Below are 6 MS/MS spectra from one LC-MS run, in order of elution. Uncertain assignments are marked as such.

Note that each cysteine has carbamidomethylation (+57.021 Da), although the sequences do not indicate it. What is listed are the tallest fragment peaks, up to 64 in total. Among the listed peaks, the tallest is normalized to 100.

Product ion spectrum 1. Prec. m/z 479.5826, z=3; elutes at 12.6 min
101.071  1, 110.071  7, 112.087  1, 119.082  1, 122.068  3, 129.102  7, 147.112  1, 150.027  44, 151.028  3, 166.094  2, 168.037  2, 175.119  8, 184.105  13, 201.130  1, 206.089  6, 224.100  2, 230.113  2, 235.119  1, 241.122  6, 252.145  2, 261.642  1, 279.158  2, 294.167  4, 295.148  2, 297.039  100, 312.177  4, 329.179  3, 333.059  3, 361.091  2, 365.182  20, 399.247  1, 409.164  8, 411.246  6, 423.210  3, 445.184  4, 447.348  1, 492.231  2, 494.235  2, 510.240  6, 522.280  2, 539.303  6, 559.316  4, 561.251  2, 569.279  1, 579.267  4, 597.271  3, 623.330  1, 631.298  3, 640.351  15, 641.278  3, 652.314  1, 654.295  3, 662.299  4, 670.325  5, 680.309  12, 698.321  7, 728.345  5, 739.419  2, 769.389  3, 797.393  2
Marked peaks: 175.119 (y1+), 312.177 (y2+), 411.246 (y3+), 539.303 (y4+), 640.351 (y5+), 739.419 (y6+), 294.167 (b2+), 423.210 (b3+), 510.240 (b4+), 597.271 (b5+), 698.321 (b6+), 797.393 (b7+), 295.148 (y2-NH3+), 522.280 (y4-NH3+), 261.642 (y4-NH3++), 623.330 (y5-NH3+), 492.231 (b4-H2O+), 579.267 (b5-H2O+), 680.309 (b6-H2O+), 569.279 (a5+), 670.325 (a6+), 769.389 (a7+), 329.179 (int(VTQ)), 101.071 (immonium Q), 110.071 (immonium H), 112.087 (immonium R-NH3)
Best match: RHESSTVTQVHR
ID confidence: firm
Cleavages seen: 10 of 11
Species: Schistosoma mansoni
Neutral mass: 1435.726 Da

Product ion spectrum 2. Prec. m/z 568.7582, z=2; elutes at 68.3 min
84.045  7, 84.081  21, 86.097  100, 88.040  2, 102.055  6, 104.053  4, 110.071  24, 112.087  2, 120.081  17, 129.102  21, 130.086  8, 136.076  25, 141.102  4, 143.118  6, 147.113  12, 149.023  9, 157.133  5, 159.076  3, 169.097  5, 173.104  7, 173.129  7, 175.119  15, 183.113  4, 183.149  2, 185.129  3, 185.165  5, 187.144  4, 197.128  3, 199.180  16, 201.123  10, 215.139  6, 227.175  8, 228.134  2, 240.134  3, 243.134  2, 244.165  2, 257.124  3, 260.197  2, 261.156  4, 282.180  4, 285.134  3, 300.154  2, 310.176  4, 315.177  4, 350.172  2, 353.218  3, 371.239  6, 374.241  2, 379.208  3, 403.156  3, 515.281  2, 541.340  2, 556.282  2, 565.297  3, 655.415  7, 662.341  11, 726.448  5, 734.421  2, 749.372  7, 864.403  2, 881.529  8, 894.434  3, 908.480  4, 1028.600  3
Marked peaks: 175.119 (y1+), 379.208 (y3+), 662.341 (y5+), 749.372 (y6+), 864.403 (y7+), 159.076 (b2+), 88.040 (immonium D), 112.087 (immonium R-NH3), 120.081 (immonium F)
Best match: ASNDSPWGFR
ID confidence: good
Cleavages seen: 6 of 9
Species: Schistosoma mansoni
Neutral mass: 1135.502 Da

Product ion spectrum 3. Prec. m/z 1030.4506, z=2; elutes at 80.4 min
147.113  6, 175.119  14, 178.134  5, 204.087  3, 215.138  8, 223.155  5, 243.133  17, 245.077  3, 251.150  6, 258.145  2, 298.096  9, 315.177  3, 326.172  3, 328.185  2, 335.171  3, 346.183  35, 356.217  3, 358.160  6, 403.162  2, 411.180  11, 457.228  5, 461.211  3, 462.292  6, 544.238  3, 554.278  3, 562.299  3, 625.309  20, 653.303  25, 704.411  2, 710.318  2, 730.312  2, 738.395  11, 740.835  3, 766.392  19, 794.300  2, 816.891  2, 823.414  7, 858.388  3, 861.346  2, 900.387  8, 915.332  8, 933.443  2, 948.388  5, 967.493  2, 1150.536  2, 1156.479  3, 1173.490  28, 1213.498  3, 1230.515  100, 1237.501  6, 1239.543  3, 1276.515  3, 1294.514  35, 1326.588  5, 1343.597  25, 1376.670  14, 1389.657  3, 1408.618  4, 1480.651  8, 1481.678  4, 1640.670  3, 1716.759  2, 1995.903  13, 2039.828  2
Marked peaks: 175.119 (y1+), 346.183 (y3+), 461.211 (y4+), 794.300 (y7+), 1237.501 (y11+), 1294.514 (y12+), 243.133 (b2+), 356.217 (b3+), 653.303 (b5+), 766.392 (b6+), 823.414 (b7+), 730.312 (y7-CH4SO+), 861.346 (y8-CH4SO+), 948.388 (y9-CH4SO+), 1173.490 (y11-CH4SO+), 1230.515 (y12-CH4SO+), 1276.515 (y12-H2O+), 1343.597 (y13-CH4SO+), 1480.651 (y14-CH4SO+), 900.387 (y16-H2O++), 215.138 (a2+), 625.309 (a5+), 738.395 (a6+), 403.162 (int(EIC)), 411.180 (int(ICH))
Best match: LEICHLGPQSMGEM(ox)DGNR
ID confidence: fair
Close rivals: LEICHLGPQSM(ox)GEMDGNR (speculative)
Neutral mass: 2058.887 Da

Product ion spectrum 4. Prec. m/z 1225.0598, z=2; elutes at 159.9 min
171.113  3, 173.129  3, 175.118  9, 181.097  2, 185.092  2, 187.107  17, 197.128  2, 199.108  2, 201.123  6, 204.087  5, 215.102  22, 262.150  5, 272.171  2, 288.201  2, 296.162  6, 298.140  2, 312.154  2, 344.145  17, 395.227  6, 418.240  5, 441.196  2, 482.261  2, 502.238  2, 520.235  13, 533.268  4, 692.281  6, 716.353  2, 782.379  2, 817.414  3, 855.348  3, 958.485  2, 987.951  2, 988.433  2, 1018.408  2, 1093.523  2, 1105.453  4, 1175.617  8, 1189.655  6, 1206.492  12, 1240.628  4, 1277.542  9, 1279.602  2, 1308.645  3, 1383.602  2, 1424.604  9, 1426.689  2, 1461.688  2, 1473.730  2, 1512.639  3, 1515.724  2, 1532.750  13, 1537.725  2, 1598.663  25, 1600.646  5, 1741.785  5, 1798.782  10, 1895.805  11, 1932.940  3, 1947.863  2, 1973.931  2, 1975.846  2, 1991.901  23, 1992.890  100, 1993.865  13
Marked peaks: 175.118 (y1+), 262.150 (y2+), 520.235 (y4+), 692.281 (y6+), 855.348 (y7+), 1018.408 (y8+), 1105.453 (y9+), 1206.492 (y10+), 1277.542 (y11+), 1424.604 (y12+), 1598.663 (y14+), 1798.782 (y16+), 1895.805 (y17+), 1992.890 (y18+), 215.102 (b2+), 344.145 (b3+), 1975.846 (y18-NH3+), 987.951 (y18-H2O++), 988.433 (y18-NH3++), 187.107 (a2+), 171.113 (int(PT-CO)), 173.129 (int(TV-CO)), 181.097 (int(PT-H2O)), 199.108 (int(PT)), 201.123 (int(TV)), 296.162 (int(PPT)), 395.227 (int(PPTV)), 482.261 (int(PPTVS))
Best match: DVEIPPTVSSFATSYYGDEESR
ID confidence: firm
Cleavages seen: 16 of 21
Species: Schistosoma mansoni
Neutral mass: 2448.105 Da

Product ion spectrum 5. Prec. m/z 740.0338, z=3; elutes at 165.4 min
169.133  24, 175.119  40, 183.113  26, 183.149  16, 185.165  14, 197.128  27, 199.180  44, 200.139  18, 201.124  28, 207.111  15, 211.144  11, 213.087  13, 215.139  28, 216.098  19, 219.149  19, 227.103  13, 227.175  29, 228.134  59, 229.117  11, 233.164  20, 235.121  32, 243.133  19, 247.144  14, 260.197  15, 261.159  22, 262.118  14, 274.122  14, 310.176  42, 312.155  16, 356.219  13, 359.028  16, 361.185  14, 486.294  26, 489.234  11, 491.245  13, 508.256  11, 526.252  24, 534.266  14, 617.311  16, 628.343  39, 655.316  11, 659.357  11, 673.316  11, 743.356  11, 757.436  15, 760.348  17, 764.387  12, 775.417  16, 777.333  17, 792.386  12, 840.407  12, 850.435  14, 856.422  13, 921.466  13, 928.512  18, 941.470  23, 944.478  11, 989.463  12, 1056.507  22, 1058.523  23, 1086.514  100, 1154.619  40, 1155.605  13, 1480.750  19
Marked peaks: 310.176 (y2+), 526.252 (y4+), 673.316 (y5+), 760.348 (y6+), 989.463 (y8+), 1086.514 (y9+), 228.134 (b3+), 655.316 (y5-H2O+), 764.387 (b14-H2O++), 200.139 (a3+), 361.185 (int(VFN)), 508.256 (int(FVFN))
Best match: AGVLFVFNFHPTQSFTDYK
ID confidence: good
Cleavages seen: 7 of 18
Neutral mass: 2217.080 Da

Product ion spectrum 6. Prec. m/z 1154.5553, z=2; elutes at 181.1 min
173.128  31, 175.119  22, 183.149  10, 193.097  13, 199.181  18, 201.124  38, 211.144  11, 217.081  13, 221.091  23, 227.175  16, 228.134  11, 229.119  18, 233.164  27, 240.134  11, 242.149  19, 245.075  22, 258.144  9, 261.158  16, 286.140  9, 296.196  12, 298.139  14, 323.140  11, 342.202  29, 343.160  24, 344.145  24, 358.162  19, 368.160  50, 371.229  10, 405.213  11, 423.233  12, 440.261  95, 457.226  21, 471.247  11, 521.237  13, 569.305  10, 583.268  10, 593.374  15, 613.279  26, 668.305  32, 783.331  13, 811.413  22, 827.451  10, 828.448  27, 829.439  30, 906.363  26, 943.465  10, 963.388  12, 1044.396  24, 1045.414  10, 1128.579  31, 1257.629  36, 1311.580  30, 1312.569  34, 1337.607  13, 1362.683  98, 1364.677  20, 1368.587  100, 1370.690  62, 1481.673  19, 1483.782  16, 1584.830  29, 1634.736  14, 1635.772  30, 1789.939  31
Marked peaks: 521.237 (y4+), 668.305 (y5+), 783.331 (y6+), 1044.396 (y8+), 1311.580 (y11+), 1368.587 (y12+), 1481.673 (y13+), 227.175 (b2+), 342.202 (b3+), 471.247 (b4+), 827.451 (b8+), 199.181 (a2+), 240.134 (int(GSL-H2O)), 258.144 (int(GSL)), 286.140 (int(EVG)), 344.145 (int(DEV)), 358.162 (int(LDE)), 371.229 (int(GSLI)), 457.226 (int(LDEV))
Best match: ILDEVGSLIGPGICTDFDVCK
ID confidence: good
Cleavages seen: 10 of 20
Species: Schistosoma mansoni
Neutral mass: 2307.096 Da

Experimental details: Source species: Schistosoma mansoni. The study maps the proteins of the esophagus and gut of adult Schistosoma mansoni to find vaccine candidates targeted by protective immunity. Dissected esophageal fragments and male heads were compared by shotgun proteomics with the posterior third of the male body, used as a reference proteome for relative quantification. Conditions of this sample: material: male posterior third (back end); time: adult, 45 days after mouse infection; sex: male. The peptides result from digestion with trypsin.